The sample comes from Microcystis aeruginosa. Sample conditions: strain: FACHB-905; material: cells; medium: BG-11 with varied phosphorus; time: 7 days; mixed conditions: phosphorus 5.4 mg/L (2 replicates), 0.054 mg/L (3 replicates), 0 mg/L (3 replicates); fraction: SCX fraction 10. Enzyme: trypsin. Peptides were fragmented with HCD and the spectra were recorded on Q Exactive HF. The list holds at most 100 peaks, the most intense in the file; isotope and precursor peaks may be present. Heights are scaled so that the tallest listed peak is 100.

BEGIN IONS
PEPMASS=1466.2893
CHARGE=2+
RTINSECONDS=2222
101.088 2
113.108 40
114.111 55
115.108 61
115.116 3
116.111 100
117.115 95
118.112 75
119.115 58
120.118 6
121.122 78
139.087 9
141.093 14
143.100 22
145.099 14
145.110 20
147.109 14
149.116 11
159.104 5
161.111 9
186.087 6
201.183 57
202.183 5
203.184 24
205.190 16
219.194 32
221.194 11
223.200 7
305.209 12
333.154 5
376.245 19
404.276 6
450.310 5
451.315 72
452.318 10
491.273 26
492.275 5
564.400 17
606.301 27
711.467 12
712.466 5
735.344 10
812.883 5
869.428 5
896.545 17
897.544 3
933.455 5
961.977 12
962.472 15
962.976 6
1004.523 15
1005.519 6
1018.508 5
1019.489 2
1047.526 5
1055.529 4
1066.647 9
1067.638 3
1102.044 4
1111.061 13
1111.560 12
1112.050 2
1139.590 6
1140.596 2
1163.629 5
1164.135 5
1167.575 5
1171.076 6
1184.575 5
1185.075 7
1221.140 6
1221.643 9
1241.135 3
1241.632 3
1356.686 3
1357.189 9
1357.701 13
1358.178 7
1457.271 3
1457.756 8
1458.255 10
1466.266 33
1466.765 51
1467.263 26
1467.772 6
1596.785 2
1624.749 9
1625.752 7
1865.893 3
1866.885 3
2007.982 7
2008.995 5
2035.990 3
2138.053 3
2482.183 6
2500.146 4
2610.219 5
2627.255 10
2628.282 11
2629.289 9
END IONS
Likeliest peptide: [+304.2054]-ADDELRYPSSGELQGIGQFLK[+304.2054] (confidence 99%)
Modified residues: an iTRAQ 8-plex tag on the N-terminus and an iTRAQ 8-plex tag on K21 | Elemental formula: C116[13C]14H207N33[15N]2O41 | Monoisotopic mass: 2930.5599 Da | Mass error: +1.4 ppm | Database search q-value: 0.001 | Protein match: Allophycocyanin-B (apcD, B0JUJ7) | Species: Microcystis aeruginosa | Measured neutral mass: 2930.564 Da
Assignments: 116.111 [tag reporter]; 117.115 [tag reporter]; 121.122 [tag reporter]; 118.112 [tag reporter]; 451.315 [y1+]; 115.108 [tag reporter]; 119.115 [tag reporter]; 114.111 [tag reporter]; 1466.765 [parent++ 13C]; 113.108 [tag reporter]; 1466.266 [parent++]; 606.301 [b3+]; 1467.263 [parent++ 13C2]; 491.273 [b2+]; 376.245 [b1+]; 564.400 [y2+]; 896.545 [y5+]; 962.472 [b15++ 13C]; 1004.523 [b6+]; 1111.061 [b18++]; 711.467 [y3+]; 1111.560 [b18++ 13C]; 305.209 [intact tag]; 961.977 [b15++]; 1458.255 [parent-NH3++ 13C]; 735.344 [b4+]; 452.318 [y1+ 13C]; 1066.647 [y7+]; 1624.749 [b12+]; 1221.643 [y19++ 13C]; 1457.756 [parent-NH3++]; 1185.075 [b19++ 13C]; 1625.752 [b12+ 13C]; 1467.772 [parent++ 13C3]; 186.087 [int. QG]; 1139.590 [a7+]; 120.118 [tag reporter]; 962.976 [b15++ 13C2]; 1221.140 [y19++]; 1005.519 [b6+ 13C]; 1167.575 [b7+]; 812.883 [b12++]; 1184.575 [b19++]; 712.466 [y3+ 13C]; 1164.135 [y18++ 13C]; 869.428 [b13++]; 1163.629 [y18++]; 492.275 [b2+ 13C]; 333.154 [int. GQF]; 1018.508 [b16++]; 933.455 [b14++]; 1102.044 [b18-H2O++]; 897.544 [y5+ 13C]; 1241.135 [b20++]; 115.116 [tag reporter]; 2035.990 [b16+]; 1866.885 [b14+ 13C]; 1865.893 [b14+]; 1457.271 [parent-H2O++]; 1241.632 [b20++ 13C]; 1140.596 [a7+ 13C]